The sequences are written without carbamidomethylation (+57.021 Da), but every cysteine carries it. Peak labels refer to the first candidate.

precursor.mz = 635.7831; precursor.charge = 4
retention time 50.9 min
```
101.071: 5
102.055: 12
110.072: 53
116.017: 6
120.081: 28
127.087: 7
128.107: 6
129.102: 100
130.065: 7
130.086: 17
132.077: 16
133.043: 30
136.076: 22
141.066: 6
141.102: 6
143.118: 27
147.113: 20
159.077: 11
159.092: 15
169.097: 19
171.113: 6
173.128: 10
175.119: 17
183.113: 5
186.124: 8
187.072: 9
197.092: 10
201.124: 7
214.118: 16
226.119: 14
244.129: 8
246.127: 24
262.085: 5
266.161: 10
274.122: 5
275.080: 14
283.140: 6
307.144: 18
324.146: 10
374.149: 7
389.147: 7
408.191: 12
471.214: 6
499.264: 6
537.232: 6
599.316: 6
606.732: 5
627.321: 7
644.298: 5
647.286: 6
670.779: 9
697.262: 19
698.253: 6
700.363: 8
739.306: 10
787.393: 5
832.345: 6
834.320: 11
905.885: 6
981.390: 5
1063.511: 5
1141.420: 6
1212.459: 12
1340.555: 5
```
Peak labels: 147.11 [y(1) +K], 307.14 [y(2) +C], 408.19 [y(3) +T], 537.23 [y(4) +E], 697.26 [y(5) +C], 834.32 [y(6) +H], 981.39 [y(7) +F], 1141.42 [y(8) +C], 1212.46 [y(9) +A], 606.73 [y(9)(2+)], 1340.56 [y(10) +K], 670.78 [y(10)(2+)], 739.31 [y(11)(2+) +H], 832.35 [y(12)(2+) +W], 905.89 [y(13)(2+) +F], 214.12 [b(2) +VN], 374.15 [b(3) +C], 1063.51 [b(8)], 129.10 [y(1)-H2O], 130.09 [y(1)-NH3], 197.09 [b(2)-NH3], 186.12 [a(2)], 389.15 [internal CLD], 471.21 [internal FWH], 102.06 [imm(E)], 110.07 [imm(H)], 120.08 [imm(F)], 133.04 [imm(C(cam))], 159.09 [imm(W)]
Peptide: VNCLDKFWHKACFHCETCK, 0.99
PTMs: only the fixed ones
Chemical formula: C110H162N32O30S4
Precursor mass error: +0.6 ppm
Precursor neutral mass: 2539.103 Da

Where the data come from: The sample material stems from Homo sapiens. Sample conditions: material: peripheral blood mononuclear cells; treatment: untreated control; extract: nuclear proteins; method: Q Exactive LC-MS/MS. Enzymatic digestion was performed using trypsin. These are HCD spectra.